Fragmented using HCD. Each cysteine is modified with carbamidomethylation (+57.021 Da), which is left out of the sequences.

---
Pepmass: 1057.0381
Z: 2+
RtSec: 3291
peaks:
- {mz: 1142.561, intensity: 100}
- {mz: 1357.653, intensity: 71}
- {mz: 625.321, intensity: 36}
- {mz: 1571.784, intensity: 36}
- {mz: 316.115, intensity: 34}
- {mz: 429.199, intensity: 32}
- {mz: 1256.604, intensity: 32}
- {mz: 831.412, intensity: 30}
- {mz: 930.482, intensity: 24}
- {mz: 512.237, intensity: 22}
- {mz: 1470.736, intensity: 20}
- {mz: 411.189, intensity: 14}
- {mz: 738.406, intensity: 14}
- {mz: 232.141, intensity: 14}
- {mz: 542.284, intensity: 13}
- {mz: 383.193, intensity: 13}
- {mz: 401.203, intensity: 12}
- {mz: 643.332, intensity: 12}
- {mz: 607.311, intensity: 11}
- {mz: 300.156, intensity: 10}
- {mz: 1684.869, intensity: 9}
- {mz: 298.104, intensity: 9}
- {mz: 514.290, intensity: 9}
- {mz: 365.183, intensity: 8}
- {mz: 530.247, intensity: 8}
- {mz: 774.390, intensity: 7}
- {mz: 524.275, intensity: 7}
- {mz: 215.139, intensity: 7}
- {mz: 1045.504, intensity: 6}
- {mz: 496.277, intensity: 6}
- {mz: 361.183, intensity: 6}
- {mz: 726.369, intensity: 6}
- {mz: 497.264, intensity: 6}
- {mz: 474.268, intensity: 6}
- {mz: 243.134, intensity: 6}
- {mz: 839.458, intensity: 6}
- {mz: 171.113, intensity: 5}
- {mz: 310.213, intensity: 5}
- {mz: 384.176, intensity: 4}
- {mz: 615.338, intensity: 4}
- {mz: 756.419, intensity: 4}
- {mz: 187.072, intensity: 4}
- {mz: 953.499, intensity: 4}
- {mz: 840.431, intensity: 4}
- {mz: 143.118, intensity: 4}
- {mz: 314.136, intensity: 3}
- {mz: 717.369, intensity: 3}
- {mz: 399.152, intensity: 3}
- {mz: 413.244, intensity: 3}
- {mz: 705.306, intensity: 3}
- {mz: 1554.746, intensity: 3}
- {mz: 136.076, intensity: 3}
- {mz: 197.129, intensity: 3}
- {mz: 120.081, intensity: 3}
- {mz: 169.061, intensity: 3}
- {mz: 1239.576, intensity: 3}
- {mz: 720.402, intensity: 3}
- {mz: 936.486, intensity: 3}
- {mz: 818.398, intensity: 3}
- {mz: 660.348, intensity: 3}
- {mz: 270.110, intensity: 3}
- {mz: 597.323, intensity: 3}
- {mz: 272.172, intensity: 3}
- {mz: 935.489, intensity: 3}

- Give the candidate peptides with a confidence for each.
  - EGEIITITNPDVGGGWLEGR (prob. 0.99)

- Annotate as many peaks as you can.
  169.061 -> b2-H2O, 187.072 -> b2, 197.129 -> internal IT-H2O, 215.139 -> internal IT, 232.141 -> y2, 243.134 -> internal EI, 298.104 -> b3-H2O, 300.156 -> internal GEI, 316.115 -> b3, 361.183 -> y3, 401.203 -> a4, 411.189 -> b4-H2O, 429.199 -> b4, 474.268 -> y4, 514.290 -> a5, 524.275 -> b5-H2O, 542.284 -> b5, 615.338 -> a6, 625.321 -> b6-H2O, 643.332 -> b6, 660.348 -> y5, 717.369 -> y6, 738.406 -> b7-H2O, 756.419 -> b7, 774.390 -> y7, 831.412 -> y8, 839.458 -> b8-H2O, 930.482 -> y9, 953.499 -> b9-H2O, 1045.504 -> y10, 1142.561 -> y11, 1239.576 -> y12-NH3, 1256.604 -> y12, 1357.653 -> y13, 1470.736 -> y14, 1554.746 -> y15-NH3, 1571.784 -> y15, 1684.869 -> y16

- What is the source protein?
  Sorting nexin-9 (SNX9, Q9Y5X1), residues 24 to 43.

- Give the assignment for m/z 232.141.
  m/z 232.141 corresponds to y2, i.e. the last 2 residues (GR), charge 1+.

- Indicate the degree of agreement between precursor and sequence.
  That is an error of +6.1 ppm, since the calculated m/z is 1057.0317.